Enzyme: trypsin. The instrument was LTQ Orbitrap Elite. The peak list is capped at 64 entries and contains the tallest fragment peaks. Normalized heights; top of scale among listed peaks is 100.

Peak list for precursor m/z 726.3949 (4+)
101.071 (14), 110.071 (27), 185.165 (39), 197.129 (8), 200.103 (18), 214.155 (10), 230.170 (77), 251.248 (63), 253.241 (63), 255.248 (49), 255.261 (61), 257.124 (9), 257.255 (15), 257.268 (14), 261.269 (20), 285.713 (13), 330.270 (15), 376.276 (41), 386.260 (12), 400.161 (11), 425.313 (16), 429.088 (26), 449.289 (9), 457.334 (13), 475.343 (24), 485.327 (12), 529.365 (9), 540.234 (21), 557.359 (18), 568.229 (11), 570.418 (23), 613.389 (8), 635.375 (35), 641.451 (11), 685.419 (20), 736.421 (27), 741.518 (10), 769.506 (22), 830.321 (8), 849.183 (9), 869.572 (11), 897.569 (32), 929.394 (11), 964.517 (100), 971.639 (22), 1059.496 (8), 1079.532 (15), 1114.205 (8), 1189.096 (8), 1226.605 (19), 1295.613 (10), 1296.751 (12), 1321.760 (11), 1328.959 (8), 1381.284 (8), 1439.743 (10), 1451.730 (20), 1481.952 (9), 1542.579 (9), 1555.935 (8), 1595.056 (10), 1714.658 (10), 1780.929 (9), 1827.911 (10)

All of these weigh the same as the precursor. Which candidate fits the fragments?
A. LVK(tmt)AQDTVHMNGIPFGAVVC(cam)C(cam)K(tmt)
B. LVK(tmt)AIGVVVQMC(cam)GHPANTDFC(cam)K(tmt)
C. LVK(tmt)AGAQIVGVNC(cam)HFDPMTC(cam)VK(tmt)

LVK(tmt)AGAQIVGVNC(cam)HFDPMTC(cam)VK(tmt), labeled C. Match counts for b and y ions: 6 for A, 4 for B and 13 for C.

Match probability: 99%
Marked peaks:
y1: 376.276
y2: 475.343
y3: 635.375
y4: 736.421
y6: 964.517
y7: 1079.532
y8: 1226.605
b3: 570.418
b3^2: 285.713
b4: 641.451
b6: 769.506
b7: 897.569
b7^2: 449.289
y2-18: 457.334
a2: 185.165
a6: 741.518
a7: 869.572
internal AGA: 200.103
internal GAQ: 257.124
internal HFD: 400.161
internal K(tmt)AGA: 557.359
immonium Q: 101.071
immonium H: 110.071
cleaved tag: 230.170